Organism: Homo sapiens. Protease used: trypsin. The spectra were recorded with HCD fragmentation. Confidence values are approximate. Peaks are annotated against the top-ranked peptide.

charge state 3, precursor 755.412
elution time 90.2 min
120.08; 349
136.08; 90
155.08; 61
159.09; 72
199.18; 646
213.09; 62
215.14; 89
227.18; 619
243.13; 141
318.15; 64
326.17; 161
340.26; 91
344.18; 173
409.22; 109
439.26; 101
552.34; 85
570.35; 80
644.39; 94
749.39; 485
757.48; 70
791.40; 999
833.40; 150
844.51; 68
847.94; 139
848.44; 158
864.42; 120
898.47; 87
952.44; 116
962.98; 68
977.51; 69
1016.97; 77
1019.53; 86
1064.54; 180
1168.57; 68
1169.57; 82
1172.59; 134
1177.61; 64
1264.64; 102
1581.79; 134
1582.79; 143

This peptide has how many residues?
A total of 20 residues.

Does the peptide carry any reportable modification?
No, none to report.

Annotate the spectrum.
- y_14²⁺, 791.40
- a_2, 199.18
- b_2, 227.18
- y_6, 749.39
- Imm-F, 120.08
- y_9, 1064.54
- internal LET, 344.18
- internal LDP, 326.17
- y_15²⁺+i, 848.44
- y_14+i, 1582.79
- internal LE, 243.13
- y_15²⁺, 847.94
- y_14, 1581.79
- y_7, 864.42
- y_3, 409.22
- y_11, 1264.64
- b_3, 340.26
- Imm-Y, 136.08
- internal TL, 215.14
- y_16²⁺, 898.47
- y_18²⁺, 1019.53
- b_5-H2O, 552.34
- b_5, 570.35
- y_8, 977.51
- y_17²⁺, 962.98
- y_10, 1177.61
- internal PGY, 318.15
- internal DP, 213.09
- internal PG, 155.08

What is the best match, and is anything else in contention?
LLLETLPGYSLSLDPKDFSR [99%]

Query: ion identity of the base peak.
The peak at m/z 791.40 comes from y_14²⁺, that is, the last 14 residues (PGYSLSLDPKDFSR), charge 2+.

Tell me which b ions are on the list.
b2, b3 and b5.

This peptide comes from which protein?
Trafficking protein particle complex subunit 9 (TRAPPC9, Q96Q05), residues 431 to 450.